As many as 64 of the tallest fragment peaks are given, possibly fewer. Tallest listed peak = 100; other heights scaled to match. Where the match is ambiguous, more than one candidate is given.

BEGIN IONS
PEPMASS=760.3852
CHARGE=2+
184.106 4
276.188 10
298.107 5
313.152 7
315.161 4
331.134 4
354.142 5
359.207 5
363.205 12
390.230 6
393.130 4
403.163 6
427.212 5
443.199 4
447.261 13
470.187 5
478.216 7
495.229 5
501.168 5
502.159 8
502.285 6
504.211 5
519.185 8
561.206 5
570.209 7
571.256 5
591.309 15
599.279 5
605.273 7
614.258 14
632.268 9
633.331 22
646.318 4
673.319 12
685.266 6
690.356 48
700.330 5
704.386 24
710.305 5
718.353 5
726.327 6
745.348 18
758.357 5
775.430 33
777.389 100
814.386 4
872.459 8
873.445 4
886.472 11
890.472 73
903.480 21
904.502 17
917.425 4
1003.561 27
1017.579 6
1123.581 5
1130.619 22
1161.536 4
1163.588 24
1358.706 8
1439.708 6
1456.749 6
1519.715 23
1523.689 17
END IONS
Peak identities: 363.205 -> y3, 478.216 -> y4, 504.211 -> b6, 591.309 -> y5, 599.279 -> b7-H2O, 704.386 -> y6, 745.348 -> b8, 775.430 -> y7, 886.472 -> y8-NH3, 903.480 -> y8, 1130.619 -> y10, 1358.706 -> y13-NH3
Hits:
* SGTGSNLQALIDSTR: 99%
Mods: none | Chemical formula: C61H106N20O25 | Share of listed intensity explained: 23% | Bonds covered: 8 of 14 | Protein: Trifunctional purine biosynthetic protein adenosine-3 (Gart, Q64737) | Organism: Mus musculus | Neutral mass: 1518.756 Da | Cleavage: one end was not made by the enzyme

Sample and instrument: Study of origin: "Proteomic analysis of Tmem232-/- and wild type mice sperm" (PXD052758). Sample origin: Mus musculus. The study asks how loss of the transmembrane protein TMEM232 causes immotile, malformed sperm and male infertility in mice. Sperm from caudal epididymides of three Tmem232 knockout and three wild-type adult mice were compared by TMT-labelled quantitative proteomics. Proteins were digested with trypsin. What were the spectra measured on? timsTOF Pro. Fragment peaks have been charge-reduced to 1+ wherever their charge could be determined.